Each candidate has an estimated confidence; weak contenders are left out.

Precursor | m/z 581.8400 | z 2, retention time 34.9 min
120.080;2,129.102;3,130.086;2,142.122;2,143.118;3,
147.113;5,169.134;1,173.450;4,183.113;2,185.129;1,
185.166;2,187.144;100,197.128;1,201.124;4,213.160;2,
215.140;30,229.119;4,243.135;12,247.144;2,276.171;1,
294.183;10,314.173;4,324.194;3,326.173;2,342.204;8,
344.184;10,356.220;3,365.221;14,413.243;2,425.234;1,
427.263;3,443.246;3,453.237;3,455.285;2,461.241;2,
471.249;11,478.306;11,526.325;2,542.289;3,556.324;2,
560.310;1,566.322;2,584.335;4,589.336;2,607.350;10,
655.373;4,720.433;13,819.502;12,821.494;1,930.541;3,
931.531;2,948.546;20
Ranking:
1) TLEVIEIAFK: very strong
Elemental formula: C55H91N11O16
Calculated mass: 1161.6645 Da
Share of listed intensity explained: 86%
Backbone bonds with an ion: 8 of 9
Source protein: Glutamate-1-semialdehyde 2,1-aminomutase (hemL, D5RFT1)
Residues: 417-426
Peaks accounted for: 120.08: Imm-F, 129.10: y1-H2O+, 130.09: y1-NH3+, 147.11: y1+, 185.13: internal IA, 185.17: internal VI-CO, 187.14: a2+, 197.13: b2-H2O+, 201.12: internal EV-CO, 213.16: internal VI, 215.14: b2+, 229.12: internal EV, 243.14: internal LE, 276.17: y2-H2O+, 294.18: y2+, 314.17: internal EIA, 324.19: internal LEV-H2O, 326.17: b3-H2O+, 342.20: internal LEV, 344.18: b3+, 356.22: internal IEI, 365.22: y3+, 461.24: internal EIAF, 471.25: internal EVIE, 478.31: y4+, 589.34: y5-H2O+, 607.35: y5+, 720.43: y6+, 819.50: y7+, 930.54: y8-H2O+, 948.55: y8+

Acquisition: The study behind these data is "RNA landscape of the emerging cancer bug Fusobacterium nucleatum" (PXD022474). Sample origin: Fusobacterium nucleatum subsp. nucleatum ATCC 23726. Conditions of this sample: strain: ATCC 23726. enzyme=trypsin. Spectra were recorded on Orbitrap Fusion using HCD fragmentation.